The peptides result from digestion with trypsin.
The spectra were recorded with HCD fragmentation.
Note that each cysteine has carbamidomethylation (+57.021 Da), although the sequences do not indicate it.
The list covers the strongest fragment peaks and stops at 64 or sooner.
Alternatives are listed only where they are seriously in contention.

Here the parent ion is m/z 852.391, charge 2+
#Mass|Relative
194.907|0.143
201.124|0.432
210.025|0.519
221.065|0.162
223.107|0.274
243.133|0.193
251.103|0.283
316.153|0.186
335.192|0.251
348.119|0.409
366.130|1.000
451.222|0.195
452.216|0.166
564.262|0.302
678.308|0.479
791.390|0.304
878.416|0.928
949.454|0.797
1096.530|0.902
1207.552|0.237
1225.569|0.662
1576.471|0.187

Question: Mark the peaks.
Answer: internal-SL 201.12; a2 223.11; internal-IE 243.13; b2 251.10; internal-SDI 316.15; y3 335.19; b3-H2O 348.12; b3 366.13; y5 564.26; y6 678.31; y7 791.39; y8 878.42; y9 949.45; y10 1096.53; y11-H2O 1207.55; y11 1225.57

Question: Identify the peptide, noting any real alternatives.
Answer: YSDIEFASLNNDSTK (prob. 99%)

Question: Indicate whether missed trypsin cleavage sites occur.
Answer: No missed cleavages.

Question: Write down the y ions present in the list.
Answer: y3, y5, y6, y7, y8, y9, y10 and y11.

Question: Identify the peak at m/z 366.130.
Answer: The ion b3 accounts for m/z 366.130: the first 3 residues (YSD), charge 1+.